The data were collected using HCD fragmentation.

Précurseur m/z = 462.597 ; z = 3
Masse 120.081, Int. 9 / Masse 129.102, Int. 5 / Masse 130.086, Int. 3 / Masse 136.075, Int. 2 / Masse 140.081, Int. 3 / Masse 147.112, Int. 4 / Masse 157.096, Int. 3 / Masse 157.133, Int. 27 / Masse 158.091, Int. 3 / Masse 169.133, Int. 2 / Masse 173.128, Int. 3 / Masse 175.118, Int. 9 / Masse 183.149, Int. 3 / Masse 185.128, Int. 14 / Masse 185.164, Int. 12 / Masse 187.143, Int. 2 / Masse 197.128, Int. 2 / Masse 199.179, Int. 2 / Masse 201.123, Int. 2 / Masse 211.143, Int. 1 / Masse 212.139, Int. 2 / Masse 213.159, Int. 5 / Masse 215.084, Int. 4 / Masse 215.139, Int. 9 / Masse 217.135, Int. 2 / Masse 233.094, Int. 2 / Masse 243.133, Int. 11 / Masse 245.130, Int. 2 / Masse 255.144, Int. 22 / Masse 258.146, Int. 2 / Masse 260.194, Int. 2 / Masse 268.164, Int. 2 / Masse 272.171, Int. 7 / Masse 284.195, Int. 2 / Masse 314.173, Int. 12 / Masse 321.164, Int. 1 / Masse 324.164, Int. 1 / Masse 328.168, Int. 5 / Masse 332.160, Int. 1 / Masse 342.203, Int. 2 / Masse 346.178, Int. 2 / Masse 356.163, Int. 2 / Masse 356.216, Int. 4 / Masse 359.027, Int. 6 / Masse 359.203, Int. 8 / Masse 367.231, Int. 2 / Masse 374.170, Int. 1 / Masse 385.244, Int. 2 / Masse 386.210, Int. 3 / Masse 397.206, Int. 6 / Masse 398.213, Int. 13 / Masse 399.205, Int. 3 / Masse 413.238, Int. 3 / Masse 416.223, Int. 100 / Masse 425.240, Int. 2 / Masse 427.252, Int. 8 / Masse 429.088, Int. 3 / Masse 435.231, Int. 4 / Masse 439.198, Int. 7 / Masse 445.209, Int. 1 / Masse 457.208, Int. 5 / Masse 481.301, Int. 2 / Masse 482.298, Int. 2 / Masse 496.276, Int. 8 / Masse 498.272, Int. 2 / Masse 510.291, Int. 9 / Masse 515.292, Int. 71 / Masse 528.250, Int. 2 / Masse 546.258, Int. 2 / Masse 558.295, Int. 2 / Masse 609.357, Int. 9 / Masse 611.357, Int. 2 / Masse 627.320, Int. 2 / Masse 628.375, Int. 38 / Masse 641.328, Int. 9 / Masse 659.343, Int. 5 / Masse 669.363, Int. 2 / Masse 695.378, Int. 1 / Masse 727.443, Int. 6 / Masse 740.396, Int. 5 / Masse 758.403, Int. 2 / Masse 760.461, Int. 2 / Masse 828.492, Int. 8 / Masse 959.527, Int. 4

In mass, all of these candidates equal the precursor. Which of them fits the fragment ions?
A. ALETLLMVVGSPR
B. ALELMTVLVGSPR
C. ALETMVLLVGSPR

Select B (ALELMTVLVGSPR). Matches (b and y ions) = 8 for A, 16 for B and 11 for C.

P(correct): 99%
Marked peaks:
  129.10 internal VG-CO
  157.10 internal VG
  157.13 a2
  158.09 y1-NH3
  173.13 internal TV-CO
  175.12 y1
  185.13 b2
  185.16 internal VL-CO
  201.12 internal TV
  213.16 internal VL
  215.08 internal MT-H2O
  215.14 internal LE-CO
  217.14 internal LM-CO
  233.09 internal MT
  243.13 internal LE
  245.13 internal LM
  255.14 y2-NH3
  258.15 y5^2+
  272.17 y2
  314.17 b3
  328.17 internal LMT-H2O
  332.16 internal MTV
  346.18 internal LMT
  356.16 internal ELM-H2O
  356.22 internal LEL
  359.20 y3
  374.17 internal ELM
  398.21 y4-H2O
  416.22 y4
  427.25 b4
  515.29 y5
  558.30 b5
  628.38 y6
  641.33 b6-H2O
  659.34 b6
  727.44 y7
  740.40 b7-H2O
  758.40 b7
  828.49 y8
  959.53 y9